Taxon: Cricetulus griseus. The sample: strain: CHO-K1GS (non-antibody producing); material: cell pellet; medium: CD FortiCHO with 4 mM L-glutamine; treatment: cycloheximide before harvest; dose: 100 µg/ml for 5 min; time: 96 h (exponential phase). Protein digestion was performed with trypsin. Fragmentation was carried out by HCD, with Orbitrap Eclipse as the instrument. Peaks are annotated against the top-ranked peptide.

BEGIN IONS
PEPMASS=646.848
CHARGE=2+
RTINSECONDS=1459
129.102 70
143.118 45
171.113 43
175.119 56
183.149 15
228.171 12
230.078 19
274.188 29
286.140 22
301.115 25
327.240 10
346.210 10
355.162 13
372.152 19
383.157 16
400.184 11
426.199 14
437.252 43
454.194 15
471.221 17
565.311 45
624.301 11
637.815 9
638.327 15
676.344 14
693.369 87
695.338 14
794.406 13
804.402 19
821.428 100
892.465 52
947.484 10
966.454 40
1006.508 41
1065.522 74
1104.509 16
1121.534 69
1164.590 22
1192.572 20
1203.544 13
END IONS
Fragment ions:
y1-H2O: 129.102
b2: 228.171
b3: 327.240
y3: 346.210
y5: 624.301
y6: 695.338
y7: 794.406
b9: 947.484
y9: 966.454
y10: 1065.522
y11: 1164.590
Candidate: KVVGDVAYDQAK
Match confidence: 0.99
Chemical formula: C57H93N15O19
Cleavages seen: 7 of 11
Likely also present: VADNAQQQYVR, charge 2, m/z 646.32; its peaks: b2 171.113, y1 175.119, y2 274.188, b3 286.140, b4 400.184, y3 437.252, b5 471.221, y4 565.311, y5 693.369, y6 821.428, y7 892.465, y8 1006.508, y9 1121.534, y10 1192.572